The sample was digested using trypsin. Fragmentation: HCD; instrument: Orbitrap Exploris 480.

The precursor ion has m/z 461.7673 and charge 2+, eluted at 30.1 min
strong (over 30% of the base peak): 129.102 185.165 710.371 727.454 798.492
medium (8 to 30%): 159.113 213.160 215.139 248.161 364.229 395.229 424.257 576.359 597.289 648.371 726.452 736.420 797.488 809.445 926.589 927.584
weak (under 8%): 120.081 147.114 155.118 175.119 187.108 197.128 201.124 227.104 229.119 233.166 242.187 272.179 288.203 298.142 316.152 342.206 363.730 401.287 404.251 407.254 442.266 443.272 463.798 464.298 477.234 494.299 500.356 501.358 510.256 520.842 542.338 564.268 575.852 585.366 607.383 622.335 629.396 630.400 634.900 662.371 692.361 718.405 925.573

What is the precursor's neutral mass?
First m/z − 1.00728, then × 2: 921.520 Da.

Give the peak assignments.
[(147.114, "y1"), (248.161, "y2"), (395.229, "y3"), (510.256, "y4"), (597.289, "y5"), (710.371, "y6"), (809.445, "y7"), (213.160, "b2"), (129.102, "y1-H2O"), (692.361, "y6-H2O"), (185.165, "a2"), (298.142, "internal LSD-H2O"), (316.152, "internal LSD"), (120.081, "immonium F")]

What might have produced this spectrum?
LVLSDFTK
Probability: 99%
Could also be: n/a
Likely co-fragmented peptide: LVEIKAPEVILR, charge 3, m/z 460.63; its peaks: y1 175.119, y2 288.203, y3 401.287, y4 500.356, y5 629.396, y6 726.452, y7 797.488